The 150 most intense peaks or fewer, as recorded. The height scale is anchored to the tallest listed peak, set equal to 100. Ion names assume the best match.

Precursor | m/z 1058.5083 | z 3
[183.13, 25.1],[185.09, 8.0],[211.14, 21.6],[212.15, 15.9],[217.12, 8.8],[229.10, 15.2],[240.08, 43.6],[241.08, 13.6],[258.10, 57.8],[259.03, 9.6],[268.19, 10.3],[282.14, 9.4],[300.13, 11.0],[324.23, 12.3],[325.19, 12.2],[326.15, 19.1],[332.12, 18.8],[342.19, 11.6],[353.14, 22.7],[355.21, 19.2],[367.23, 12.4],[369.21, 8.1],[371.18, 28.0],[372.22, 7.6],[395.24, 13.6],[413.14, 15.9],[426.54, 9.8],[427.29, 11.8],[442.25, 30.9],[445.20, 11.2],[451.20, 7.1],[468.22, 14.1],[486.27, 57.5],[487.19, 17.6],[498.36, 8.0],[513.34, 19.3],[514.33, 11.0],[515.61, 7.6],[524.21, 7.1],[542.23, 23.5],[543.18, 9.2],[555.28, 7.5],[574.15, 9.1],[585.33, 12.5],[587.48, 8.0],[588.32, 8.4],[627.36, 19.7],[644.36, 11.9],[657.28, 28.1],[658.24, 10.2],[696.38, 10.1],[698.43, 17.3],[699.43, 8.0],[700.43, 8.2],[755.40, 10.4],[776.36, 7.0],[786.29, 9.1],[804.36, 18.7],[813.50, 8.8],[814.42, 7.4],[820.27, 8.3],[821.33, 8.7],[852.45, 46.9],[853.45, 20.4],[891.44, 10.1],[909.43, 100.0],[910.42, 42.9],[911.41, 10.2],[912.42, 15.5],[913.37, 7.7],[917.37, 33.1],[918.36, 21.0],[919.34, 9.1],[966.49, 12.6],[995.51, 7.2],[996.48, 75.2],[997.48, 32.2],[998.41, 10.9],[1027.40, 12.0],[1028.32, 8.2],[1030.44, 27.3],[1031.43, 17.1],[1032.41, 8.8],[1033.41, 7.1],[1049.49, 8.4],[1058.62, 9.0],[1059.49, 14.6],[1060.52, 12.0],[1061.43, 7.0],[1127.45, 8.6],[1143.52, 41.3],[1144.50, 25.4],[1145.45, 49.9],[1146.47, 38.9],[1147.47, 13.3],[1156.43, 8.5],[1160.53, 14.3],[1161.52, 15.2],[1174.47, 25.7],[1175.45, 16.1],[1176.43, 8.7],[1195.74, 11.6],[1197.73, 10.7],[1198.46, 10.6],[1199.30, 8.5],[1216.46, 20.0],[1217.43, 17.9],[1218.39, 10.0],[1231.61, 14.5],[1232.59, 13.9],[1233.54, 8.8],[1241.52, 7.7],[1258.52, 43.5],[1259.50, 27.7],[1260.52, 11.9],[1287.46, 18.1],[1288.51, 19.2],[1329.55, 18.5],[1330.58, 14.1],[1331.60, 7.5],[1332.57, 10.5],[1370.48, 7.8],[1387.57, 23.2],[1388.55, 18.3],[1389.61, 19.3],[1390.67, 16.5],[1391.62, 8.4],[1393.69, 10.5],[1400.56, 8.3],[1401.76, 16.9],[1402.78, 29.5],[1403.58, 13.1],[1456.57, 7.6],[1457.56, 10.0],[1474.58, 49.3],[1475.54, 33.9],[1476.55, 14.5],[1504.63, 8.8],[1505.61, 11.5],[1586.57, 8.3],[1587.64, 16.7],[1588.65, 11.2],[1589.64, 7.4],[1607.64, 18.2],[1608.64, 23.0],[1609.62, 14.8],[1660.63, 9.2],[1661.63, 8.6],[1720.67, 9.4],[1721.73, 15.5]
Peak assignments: 268.19 y2, 355.21 y3, 442.25 y4, 513.34 y5, 627.36 y6, 755.40 y7, 852.45 y8, 909.43 y9, 996.48 y10, 1143.52 y11, 1258.52 y12, 1387.57 y13, 1474.58 y14, 1587.64 y15, 258.10 b2, 371.18 b3, 468.22 b4, 696.38 b6, 912.42 b8, 1027.40 b9, 1174.47 b10, 1287.46 b11, 1400.56 b12, 1161.52 b21(2+), 891.44 y9-H2O, 1241.52 y12-NH3, 1456.57 y14-H2O, 240.08 b2-H2O, 353.14 b3-H2O, 451.20 b4-NH3, 1156.43 b10-H2O, 372.22 b3 13C, 853.45 y8 13C, 910.42 y9 13C, 913.37 b8 13C, 997.48 y10 13C, 1028.32 b9 13C, 1144.50 y11 13C, 1175.45 b10 13C, 1259.50 y12 13C, 1388.55 y13 13C, 1475.54 y14 13C, 1588.65 y15 13C
Top hit: EQLPPMSEDFLLDALSEDFSGPQNASSLK[Label:13C(6)15N(2)]
Est. probability: 0.99
Lower-ranked matches: none
Mods: a heavy SILAC label on K29
Molecular formula: C132[13C]6H213N31[15N]2O50S
Calculated mass: 3172.5002 Da
Taxon: Homo sapiens

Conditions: In terms of species, the sample is from Homo sapiens. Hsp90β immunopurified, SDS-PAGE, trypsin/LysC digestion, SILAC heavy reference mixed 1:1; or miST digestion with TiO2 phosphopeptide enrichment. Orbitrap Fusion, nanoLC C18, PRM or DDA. Acquired on Orbitrap Fusion. Fragments were measured at unit resolution, so match them within 0.5 m/z.